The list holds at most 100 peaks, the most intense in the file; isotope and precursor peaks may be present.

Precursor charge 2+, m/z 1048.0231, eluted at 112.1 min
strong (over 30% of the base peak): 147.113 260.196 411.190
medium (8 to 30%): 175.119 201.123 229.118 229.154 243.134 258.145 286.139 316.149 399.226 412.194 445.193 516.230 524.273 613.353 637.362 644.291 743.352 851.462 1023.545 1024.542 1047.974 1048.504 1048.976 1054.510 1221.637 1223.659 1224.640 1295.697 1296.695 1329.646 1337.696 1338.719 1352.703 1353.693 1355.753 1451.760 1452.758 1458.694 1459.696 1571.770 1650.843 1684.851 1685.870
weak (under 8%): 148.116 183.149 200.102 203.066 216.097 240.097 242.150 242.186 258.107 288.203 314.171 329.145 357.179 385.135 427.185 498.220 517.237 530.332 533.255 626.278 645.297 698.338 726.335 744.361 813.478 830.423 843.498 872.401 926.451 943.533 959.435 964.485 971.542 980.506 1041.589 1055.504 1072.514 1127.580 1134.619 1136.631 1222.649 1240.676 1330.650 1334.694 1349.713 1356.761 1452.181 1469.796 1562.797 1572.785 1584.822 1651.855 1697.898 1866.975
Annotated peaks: 147.113 y1, 260.196 y2, 411.190 y3, 644.291 b6, 445.193 b4, 1223.659 y10, 743.352 b7, 258.145 internal-KE, 243.134 internal-LE, 524.273 y4, 1023.545 y8, 1458.694 b13, 1352.703 y11, 316.149 b3, 516.230 b5, 1451.760 y12, 1452.758 y12 M+1, 201.123 internal-SL, 637.362 y5, 1684.851 b15, 412.194 y3 M+1, 1024.542 y8 M+1, 1054.510 b10-H2O, 229.118 internal-DL, 1571.770 b14, 1459.696 b13 M+1, 1329.646 b12, 1650.843 y14, 1572.785 b14 M+1, 744.361 b7 M+1, 626.278 b6-H2O, 329.145 internal-EAQ, 314.171 internal-LEA, 1651.855 y14 M+1, 357.179 internal-QVE, 427.185 b4-H2O, 1334.694 y11-H2O, 242.186 y2-H2O, 872.401 b8, 1562.797 y13-NH3, 1072.514 b10, 1136.631 y9, 200.102 internal-AQ, 517.237 b5 M+1, 203.066 b2, 1330.650 b12 M+1, 645.297 b6 M+1, 498.220 b5-H2O, 148.116 y1 M+1, 726.335 b7-NH3, 1055.504 b10-H2O M+1, 959.435 b9
Peptide matches:
  SDLEAQVESLKEELLC[+47.9847]LK: 45%
  SDLEAQVESLKEELIC[+47.9847]LK: 45%

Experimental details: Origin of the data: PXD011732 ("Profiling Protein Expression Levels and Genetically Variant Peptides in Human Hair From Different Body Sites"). Sample origin: Homo sapiens. Digestion was done with trypsin. The mass spectrometer used was Q Exactive, with HCD as the fragmentation method.